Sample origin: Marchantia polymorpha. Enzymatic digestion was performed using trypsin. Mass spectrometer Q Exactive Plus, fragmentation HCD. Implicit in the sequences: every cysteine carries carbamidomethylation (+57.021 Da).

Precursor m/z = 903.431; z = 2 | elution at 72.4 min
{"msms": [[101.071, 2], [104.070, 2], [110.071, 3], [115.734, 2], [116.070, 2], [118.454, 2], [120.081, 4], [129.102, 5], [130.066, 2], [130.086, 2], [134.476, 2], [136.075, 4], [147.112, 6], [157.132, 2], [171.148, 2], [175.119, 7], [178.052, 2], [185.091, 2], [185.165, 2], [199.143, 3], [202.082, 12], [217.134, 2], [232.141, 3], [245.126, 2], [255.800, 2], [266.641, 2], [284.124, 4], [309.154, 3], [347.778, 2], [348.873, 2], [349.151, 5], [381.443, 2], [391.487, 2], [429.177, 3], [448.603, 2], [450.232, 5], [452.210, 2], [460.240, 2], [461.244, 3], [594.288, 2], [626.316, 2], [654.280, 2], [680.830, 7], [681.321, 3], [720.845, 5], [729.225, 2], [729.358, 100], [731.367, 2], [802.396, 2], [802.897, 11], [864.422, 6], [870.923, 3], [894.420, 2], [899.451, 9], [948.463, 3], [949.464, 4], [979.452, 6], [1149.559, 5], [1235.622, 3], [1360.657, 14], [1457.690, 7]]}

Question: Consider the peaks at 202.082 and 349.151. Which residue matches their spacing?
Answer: That is a gap of 147.069, so it matches phenylalanine (F) (residue mass 147.068).

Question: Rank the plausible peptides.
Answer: SNFPPNGIDFQQGATGR [99%]

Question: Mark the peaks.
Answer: y14^2+ 729.36, y13 1360.66, b2 202.08, y15^2+ 802.90, y1 175.12, y13^2+ 680.83, y14 1457.69, y9 979.45, y8 864.42, y14-NH3^2+ 720.85, y11 1149.56, b3 349.15, immonium F 120.08, int. PPN 309.15, y2 232.14, y5 461.24, b4-NH3 429.18, immonium Q 101.07, prec-H2O^2+ 894.42, int. PPNGID 594.29, int. FP 245.13, int. FP-CO 217.13